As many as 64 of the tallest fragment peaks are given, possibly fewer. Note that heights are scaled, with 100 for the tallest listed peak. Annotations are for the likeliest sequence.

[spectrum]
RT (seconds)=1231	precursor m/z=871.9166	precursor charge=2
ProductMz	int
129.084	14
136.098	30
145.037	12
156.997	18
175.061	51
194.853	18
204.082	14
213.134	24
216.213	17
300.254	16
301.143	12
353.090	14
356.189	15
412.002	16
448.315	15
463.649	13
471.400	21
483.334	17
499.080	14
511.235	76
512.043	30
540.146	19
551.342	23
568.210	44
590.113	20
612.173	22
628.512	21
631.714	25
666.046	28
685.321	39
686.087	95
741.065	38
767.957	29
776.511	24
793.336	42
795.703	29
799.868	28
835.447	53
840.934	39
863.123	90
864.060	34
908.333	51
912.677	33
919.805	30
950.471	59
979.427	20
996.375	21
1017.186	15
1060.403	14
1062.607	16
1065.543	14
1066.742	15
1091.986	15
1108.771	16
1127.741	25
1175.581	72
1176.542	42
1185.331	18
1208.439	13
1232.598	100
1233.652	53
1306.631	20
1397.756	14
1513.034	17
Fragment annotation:
y8	835.447
y9 +N(+0.98)	950.471
y11 +PQ	1175.581
y12 +G	1232.598
y13^2 +H	685.321
b5	511.235
b10	979.427
Matches:
1) TGSQHGPQN(+0.98)AAAATFQR (85%)
2) another sequence or form (15%)
Modifications: deamidation on N9 | Chemical formula: C72H111N25O26 | Monoisotopic mass: 1741.8132 Da | Error: +3.1 ppm | Intensity explained: 22% | Backbone bonds with an ion: 6 of 16 | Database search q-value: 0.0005 | Source protein: Catenin delta-2 (Ctnnd2, O35927) | Position in protein: 469-485 | Observed mass: 1741.819 Da | Order not shown by the fragments: T1-Q4, P7-Q8, A11-R17

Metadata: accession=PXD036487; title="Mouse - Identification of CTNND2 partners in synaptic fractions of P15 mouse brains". Species: Mus musculus. The study seeks binding partners of the synaptic protein CTNND2 (delta-catenin) in developing synapses. Synaptic membrane fractions from postnatal day 15 mouse brains were immunoprecipitated with an anti-CTNND2 antibody or control rabbit IgG, and the bound proteins were identified by LC-MS/MS. Recorded for this sample: strain: Swiss; material: brain synaptic membrane fraction; time: postnatal day 15. Cleaved with trypsin. MS/MS on Orbitrap Fusion, fragmentation by HCD.